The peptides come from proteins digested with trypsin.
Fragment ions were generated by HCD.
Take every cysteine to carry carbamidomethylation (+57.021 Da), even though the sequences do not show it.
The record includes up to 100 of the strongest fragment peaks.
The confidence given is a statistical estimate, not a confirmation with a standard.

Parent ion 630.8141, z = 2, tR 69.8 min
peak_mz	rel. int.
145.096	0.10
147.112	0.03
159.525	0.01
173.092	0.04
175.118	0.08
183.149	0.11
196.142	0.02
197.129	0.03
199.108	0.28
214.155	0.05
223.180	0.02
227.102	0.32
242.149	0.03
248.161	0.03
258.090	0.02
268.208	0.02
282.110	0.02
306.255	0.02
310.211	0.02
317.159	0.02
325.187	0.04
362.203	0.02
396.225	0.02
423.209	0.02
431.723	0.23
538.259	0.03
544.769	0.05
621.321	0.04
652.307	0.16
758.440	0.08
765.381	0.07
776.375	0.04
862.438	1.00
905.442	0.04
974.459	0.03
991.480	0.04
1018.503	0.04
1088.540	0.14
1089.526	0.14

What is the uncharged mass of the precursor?
Computed: 1259.614 Da. Method: (m/z − 1.00728) × 2.

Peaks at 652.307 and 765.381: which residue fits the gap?
The two peaks differ by 113.074; this matches leucine or isoleucine (L/I), residue mass 113.084.

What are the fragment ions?
175.118: y1; 538.259: y4; 652.307: y5; 765.381: y6; 862.438: y7; 431.723: y7++; 991.480: y8; 1088.540: y9; 544.769: y9++; 173.092: b2; 423.209: y7-NH3++; 974.459: y8-NH3; 145.096: a2; 242.149: a3; 199.108: PE-CO internal; 227.102: PE internal; 325.187: PLN internal; 396.225: PLNA internal

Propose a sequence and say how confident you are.
TAPEPLNAYER
Certainty: 99%